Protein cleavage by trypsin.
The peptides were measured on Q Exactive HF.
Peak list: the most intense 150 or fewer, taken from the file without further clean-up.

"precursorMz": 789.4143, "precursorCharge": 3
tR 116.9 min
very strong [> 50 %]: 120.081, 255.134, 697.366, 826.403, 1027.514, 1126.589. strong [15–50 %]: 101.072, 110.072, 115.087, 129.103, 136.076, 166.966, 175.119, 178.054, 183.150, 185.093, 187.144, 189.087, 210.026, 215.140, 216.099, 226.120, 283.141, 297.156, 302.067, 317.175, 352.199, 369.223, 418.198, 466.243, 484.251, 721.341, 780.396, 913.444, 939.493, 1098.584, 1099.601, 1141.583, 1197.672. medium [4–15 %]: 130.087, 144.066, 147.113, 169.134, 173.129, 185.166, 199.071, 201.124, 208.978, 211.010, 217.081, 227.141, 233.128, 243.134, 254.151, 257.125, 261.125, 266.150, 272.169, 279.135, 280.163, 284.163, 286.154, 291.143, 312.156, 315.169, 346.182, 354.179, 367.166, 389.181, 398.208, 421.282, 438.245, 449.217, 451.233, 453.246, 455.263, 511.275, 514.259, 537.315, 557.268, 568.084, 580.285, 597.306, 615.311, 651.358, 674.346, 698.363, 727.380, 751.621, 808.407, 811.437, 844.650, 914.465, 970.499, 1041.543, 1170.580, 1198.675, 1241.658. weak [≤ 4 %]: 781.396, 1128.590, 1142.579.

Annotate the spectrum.
- 175.119: y1 +R
- 272.169: y2 +P
- 369.223: y3 +P
- 484.251: y4 +S[Formyl]
- 697.366: y6 +NV
- 826.403: y7 +E
- 939.493: y8 +L
- 1141.583: y10 +TT
- 217.081: b2 +DT
- 674.346: b6
- 970.499: b9 +PAQ
- 1027.514: b10 +G
- 514.259: b10^2+
- 1126.589: b11 +V
- 352.199: y3-17
- 466.243: y4-18
- 808.407: y7-18
- 199.071: b2-18
- 312.156: b3-18
- 189.087: a2
- 1098.584: a11
- 257.125: internal-AQG
- 297.156: internal-PAQ
- 354.179: internal-PAQG
- 453.246: internal-PAQGV
- 101.072: immonium Q
- 698.363: y6 iso1
- 1142.579: y10 iso1

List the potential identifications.
#1 DTLTSRPAQGVVTTLENVS[Formyl]PPR [90%]

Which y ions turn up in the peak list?
y1, y2, y3, y4, y6, y7, y8 and y10.

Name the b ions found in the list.
b2, b6, b9, b10 and b11.